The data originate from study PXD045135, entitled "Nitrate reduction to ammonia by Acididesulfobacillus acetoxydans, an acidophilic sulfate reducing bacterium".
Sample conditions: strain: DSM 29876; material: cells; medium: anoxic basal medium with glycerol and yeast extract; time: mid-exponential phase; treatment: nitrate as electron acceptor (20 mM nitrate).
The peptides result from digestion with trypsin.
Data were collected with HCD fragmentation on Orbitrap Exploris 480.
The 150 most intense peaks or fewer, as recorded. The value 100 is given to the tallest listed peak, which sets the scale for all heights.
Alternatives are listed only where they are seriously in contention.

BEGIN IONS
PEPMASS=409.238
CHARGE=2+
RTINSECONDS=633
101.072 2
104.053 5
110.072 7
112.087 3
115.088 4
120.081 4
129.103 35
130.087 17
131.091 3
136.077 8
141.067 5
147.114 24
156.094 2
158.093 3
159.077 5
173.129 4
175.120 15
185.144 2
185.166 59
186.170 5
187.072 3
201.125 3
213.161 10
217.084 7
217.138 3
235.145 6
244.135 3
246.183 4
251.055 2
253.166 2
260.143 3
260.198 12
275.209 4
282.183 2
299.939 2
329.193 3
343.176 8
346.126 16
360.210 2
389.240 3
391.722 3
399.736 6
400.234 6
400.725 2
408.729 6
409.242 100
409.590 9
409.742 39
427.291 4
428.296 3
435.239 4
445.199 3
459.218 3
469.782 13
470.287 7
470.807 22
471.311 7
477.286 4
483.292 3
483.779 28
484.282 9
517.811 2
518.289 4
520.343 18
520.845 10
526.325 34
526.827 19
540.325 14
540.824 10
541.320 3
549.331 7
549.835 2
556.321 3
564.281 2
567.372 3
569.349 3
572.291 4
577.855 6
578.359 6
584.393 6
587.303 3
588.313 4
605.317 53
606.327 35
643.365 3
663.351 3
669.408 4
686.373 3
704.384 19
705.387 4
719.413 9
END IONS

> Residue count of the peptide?
7 residues long.

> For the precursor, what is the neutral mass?
Computed: 816.461 Da. Method: (m/z − 1.00728) × 2.

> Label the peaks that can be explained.
y1 (147.114), y2 (260.198), y3 (389.240), y4 (518.289), y5 (605.317), y6 (704.384), b2 (213.161), y1-H2O (129.103), y1-NH3 (130.087), y5-H2O (587.303), y6-H2O (686.373), b3-H2O (282.183), a2 (185.166), prec-H2O++ (400.234), prec-NH3++ (400.725), prec++ (409.242), int SEE (346.126), y1-NH3 isotope (131.091), a2 isotope (186.170), prec++ isotope (409.742), y6 isotope (705.387)

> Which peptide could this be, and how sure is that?
1. LVSEELK | very strong